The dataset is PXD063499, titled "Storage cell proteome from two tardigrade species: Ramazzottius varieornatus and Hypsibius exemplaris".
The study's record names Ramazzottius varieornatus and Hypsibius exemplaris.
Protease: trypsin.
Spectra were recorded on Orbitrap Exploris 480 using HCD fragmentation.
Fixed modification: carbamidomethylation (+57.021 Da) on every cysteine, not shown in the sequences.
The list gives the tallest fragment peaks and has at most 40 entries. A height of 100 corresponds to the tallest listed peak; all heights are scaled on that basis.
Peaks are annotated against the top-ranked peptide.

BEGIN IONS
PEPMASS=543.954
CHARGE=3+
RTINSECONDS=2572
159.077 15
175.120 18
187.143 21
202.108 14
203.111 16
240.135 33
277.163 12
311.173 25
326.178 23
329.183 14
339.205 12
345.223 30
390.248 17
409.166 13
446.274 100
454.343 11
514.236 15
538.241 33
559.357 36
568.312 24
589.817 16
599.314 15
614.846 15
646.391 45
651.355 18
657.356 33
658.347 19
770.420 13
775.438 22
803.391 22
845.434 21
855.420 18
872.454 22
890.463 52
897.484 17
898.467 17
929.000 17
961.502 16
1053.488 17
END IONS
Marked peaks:
y1 +R: 175.12
y3 +VA: 345.22
y4 +T: 446.27
y5 +I: 559.36
y6 +S: 646.39
y7 +E: 775.44
y8 +D: 890.46
y9 +A: 961.50
b6: 568.31
b9 +TAD: 855.42
y8-H2O: 872.45
b2-H2O: 240.14
b7-H2O: 651.36
b7-H2O^2+: 326.18
b11-H2O: 1053.49
internal-PAAA: 311.17
First choice: KEPAAATADESITVAR, 99%
Calculated mass: 1628.8370 Da | Share of listed intensity explained: 56% | Cleavages seen: 9 of 15 | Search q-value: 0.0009 | Neutral mass: 1628.840 Da